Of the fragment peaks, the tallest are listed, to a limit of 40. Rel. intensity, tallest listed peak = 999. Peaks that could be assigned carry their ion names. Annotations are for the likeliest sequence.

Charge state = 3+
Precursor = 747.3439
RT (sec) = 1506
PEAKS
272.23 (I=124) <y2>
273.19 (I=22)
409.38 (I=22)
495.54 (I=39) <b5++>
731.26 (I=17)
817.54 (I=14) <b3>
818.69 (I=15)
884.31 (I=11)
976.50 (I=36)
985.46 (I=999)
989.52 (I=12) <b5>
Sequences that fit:
- [TMT6plex]-K[TMT6plex]DDGDSMC[Carbamidomethyl]GGPGMSDPR (90%)
Monoisotopic mass: 2239.0073 Da; Error: +1.1 ppm; Share of listed intensity explained: 14%; Cleavages seen: 3 of 16; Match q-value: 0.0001; Protein: CLIP-associating protein 2 (CLASP2, O75122); Position in protein: 969-985; Observed mass: 2239.010 Da; Order not fixed by the main ion series: K1-D3, G4-D5, S6-D15, P16-R17

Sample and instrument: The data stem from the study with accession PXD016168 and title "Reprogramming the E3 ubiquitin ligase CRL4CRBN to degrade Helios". The material is from Homo sapiens. Proteolysis: trypsin. Fragment spectra were generated by CID and measured on Orbitrap Fusion Lumos. Fragments were measured at unit resolution, so match them within 0.5 m/z.